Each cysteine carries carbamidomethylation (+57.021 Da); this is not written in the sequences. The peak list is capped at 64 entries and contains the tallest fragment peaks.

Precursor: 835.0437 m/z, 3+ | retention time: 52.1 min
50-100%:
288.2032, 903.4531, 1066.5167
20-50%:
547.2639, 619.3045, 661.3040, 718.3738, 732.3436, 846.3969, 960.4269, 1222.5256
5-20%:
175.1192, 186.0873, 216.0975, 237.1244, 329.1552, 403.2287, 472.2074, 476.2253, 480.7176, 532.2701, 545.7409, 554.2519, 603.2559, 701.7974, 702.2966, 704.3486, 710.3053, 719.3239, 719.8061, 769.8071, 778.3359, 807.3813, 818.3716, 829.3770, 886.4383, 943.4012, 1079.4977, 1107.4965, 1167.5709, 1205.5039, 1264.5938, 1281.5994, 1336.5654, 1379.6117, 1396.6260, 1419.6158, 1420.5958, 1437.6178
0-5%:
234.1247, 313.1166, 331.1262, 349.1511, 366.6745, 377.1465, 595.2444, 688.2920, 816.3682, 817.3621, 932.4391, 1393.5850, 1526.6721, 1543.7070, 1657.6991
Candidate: RGDFANANNFDNTYGQVSEDLR [99%]
PTMs: none | Share of listed intensity explained: 83% | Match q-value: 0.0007 | Taxon: Mus musculus | Observed mass: 2502.109 Da
Matched peaks:
m/z 175.1192: y1
m/z 186.0873: int(AN)
m/z 216.0975: int(NT)
m/z 288.2032: y2
m/z 313.1166: int(DNT-H2O)
m/z 329.1552: b3
m/z 331.1262: int(DNT)
m/z 349.1511: int(YGQ)
m/z 366.6745: b7 2+
m/z 377.1465: int(NFD)
m/z 403.2287: y3
m/z 472.2074: b9-NH3 2+
m/z 476.2253: b4
m/z 480.7176: b9 2+
m/z 532.2701: y4
m/z 545.7409: b10-NH3 2+
m/z 547.2639: b5
m/z 554.2519: b10 2+
m/z 603.2559: b11-NH3 2+
m/z 619.3045: y5
m/z 661.3040: b6
m/z 704.3486: a7
m/z 710.3053: b13-H2O 2+
m/z 718.3738: y6
m/z 732.3436: b7
m/z 829.3770: y14 2+
m/z 903.4531: y8
m/z 932.4391: a9
m/z 943.4012: b9-NH3
m/z 960.4269: b9
m/z 1066.5167: y9
m/z 1079.4977: a10
m/z 1107.4965: b10
m/z 1167.5709: y10
m/z 1205.5039: b11-NH3
m/z 1222.5256: b11
m/z 1281.5994: y11
m/z 1336.5654: b12
m/z 1379.6117: y12-NH3
m/z 1396.6260: y12
m/z 1419.6158: b13-H2O
m/z 1420.5958: b13-NH3
m/z 1437.6178: b13
m/z 1526.6721: y13-NH3
m/z 1543.7070: y13
m/z 1657.6991: b15

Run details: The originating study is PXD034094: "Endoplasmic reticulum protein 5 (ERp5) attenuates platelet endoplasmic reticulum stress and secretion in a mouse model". Origin (species): Mus musculus. Sample details: genotype: wild type; material: platelet releasate; treatment: thrombin 0.5 U/ml; time: 5 min; sex: male. The digesting enzyme was trypsin. Instrument: Q Exactive HF (fragmentation by HCD).